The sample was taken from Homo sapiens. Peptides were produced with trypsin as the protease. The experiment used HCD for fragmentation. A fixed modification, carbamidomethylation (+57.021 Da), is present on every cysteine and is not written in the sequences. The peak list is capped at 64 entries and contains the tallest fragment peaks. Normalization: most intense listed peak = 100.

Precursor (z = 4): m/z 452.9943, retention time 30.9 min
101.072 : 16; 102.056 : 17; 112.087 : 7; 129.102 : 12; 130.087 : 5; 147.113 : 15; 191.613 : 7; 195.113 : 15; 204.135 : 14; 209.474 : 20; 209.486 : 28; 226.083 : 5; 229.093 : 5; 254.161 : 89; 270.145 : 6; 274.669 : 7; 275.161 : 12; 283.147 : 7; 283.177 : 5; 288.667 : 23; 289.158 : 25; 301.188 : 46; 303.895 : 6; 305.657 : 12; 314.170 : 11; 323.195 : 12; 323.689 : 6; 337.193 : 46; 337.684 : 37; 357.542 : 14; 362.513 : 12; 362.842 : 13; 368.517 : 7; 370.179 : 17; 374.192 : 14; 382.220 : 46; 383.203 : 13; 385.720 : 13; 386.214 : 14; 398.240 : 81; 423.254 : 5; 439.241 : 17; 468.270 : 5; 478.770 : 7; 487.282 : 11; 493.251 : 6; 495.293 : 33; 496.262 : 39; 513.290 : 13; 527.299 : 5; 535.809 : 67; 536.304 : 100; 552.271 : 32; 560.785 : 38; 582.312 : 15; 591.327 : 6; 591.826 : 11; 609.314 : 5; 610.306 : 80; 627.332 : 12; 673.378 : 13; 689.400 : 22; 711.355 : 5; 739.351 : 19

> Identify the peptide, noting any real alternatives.
1) RPQGGNQ[Deamidated]PQRPPPPPGK (98%)

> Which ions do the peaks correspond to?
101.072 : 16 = Imm-Q; 102.056 : 17 = none; 112.087 : 7 = Imm-R-NH3; 129.102 : 12 = y(1)-H2O; 130.087 : 5 = y(1)-NH3; 147.113 : 15 = y(1); 191.613 : 7 = b(3)²⁺; 195.113 : 15 = internal PP; 204.135 : 14 = y(2); 209.474 : 20 = none; 209.486 : 28 = none; 226.083 : 5 = none; 229.093 : 5 = internal GGN; 254.161 : 89 = b(2); 270.145 : 6 = none; 274.669 : 7 = none; 275.161 : 12 = none; 283.147 : 7 = none; 283.177 : 5 = y(3)-H2O; 288.667 : 23 = none; 289.158 : 25 = none; 301.188 : 46 = y(3); 303.895 : 6 = none; 305.657 : 12 = b(6)²⁺; 314.170 : 11 = none; 323.195 : 12 = none; 323.689 : 6 = none; 337.193 : 46 = none; 337.684 : 37 = none; 357.542 : 14 = y(10)³⁺; 362.513 : 12 = none; 362.842 : 13 = none; 368.517 : 7 = none; 370.179 : 17 = b(7)²⁺; 374.192 : 14 = b(10)³⁺; 382.220 : 46 = b(3); 383.203 : 13 = none; 385.720 : 13 = none; 386.214 : 14 = none; 398.240 : 81 = y(4); 423.254 : 5 = y(8)²⁺; 439.241 : 17 = b(4); 468.270 : 5 = a(5); 478.770 : 7 = y(9)-NH3²⁺; 487.282 : 11 = y(9)²⁺; 493.251 : 6 = none; 495.293 : 33 = y(5); 496.262 : 39 = b(5); 513.290 : 13 = none; 527.299 : 5 = y(10)-NH3²⁺; 535.809 : 67 = y(10)²⁺; 536.304 : 100 = none; 552.271 : 32 = b(10)-NH3²⁺; 560.785 : 38 = b(10)²⁺; 582.312 : 15 = a(6); 591.327 : 6 = none; 591.826 : 11 = none; 609.314 : 5 = b(11)²⁺; 610.306 : 80 = b(6); 627.332 : 12 = none; 673.378 : 13 = internal PQRPPP; 689.400 : 22 = y(7); 711.355 : 5 = a(7); 739.351 : 19 = b(7)

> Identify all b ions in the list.
b2, b3, b4, b5, b6, b7, b10 and b11.

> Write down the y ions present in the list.
y1, y2, y3, y4, y5, y7, y8, y9 and y10.

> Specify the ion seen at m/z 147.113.
m/z 147.113 is identified as y(1), representing the last residue (K), charge 1+.

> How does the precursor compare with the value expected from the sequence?
The calculated m/z comes out at 452.9933, for an error of +2.2 ppm.